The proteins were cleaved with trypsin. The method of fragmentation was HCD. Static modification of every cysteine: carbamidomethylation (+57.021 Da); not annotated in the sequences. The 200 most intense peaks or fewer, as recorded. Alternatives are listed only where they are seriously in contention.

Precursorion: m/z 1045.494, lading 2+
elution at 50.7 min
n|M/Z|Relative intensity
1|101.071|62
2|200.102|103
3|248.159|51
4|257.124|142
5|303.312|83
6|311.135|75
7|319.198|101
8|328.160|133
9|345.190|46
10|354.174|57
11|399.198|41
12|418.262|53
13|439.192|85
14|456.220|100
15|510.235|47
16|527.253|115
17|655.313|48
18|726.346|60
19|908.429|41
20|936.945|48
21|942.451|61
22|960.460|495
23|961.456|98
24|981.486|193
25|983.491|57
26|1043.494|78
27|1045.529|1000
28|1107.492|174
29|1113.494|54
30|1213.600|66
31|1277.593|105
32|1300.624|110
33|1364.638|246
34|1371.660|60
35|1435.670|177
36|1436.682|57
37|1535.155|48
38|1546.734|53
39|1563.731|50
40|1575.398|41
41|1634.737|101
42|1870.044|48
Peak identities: 248.159 [y2 +TK] | 319.198 [y3 +A] | 418.262 [y4 +V] | 960.460 [y9] | 1107.492 [y10 +M(+15.99)] | 1277.593 [y12 +GI] | 1364.638 [y13 +S] | 1435.670 [y14 +A] | 1563.731 [y15 +Q] | 1634.737 [y16 +A] | 200.102 [b2 +AQ] | 328.160 [b3 +Q] | 456.220 [b4 +Q] | 527.253 [b5 +A] | 655.313 [b6 +Q] | 726.346 [b7 +A] | 983.491 [b10 +SGI] | 942.451 [y9-H2O] | 1043.494 [y10-CH4SO] | 1213.600 [y12-CH4SO] | 1546.734 [y15-NH3] | 936.945 [y18-H2O^2] | 311.135 [b3-NH3] | 439.192 [b4-NH3] | 510.235 [b5-NH3] | 1113.494 [b11-NH3] | 257.124 [int(QQ)] | 399.198 [int(QAQA)] | 101.071 [imm. Q] | 961.456 [y9 13C] | 1436.682 [y14 13C]
Match: AQQQAQASGIM(+15.99)PSNEDVATK (very strong)
Chemical formula: C84H140N26O34S
Calculated monoisotopic mass: 2088.9746 Da
Intensity explained: 65%
Bond coverage: 12 of 19
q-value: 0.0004
Neutral mass: 2088.973 Da
Order taken from the database: A1-Q2, G9-I10, P12-D16, T19-K20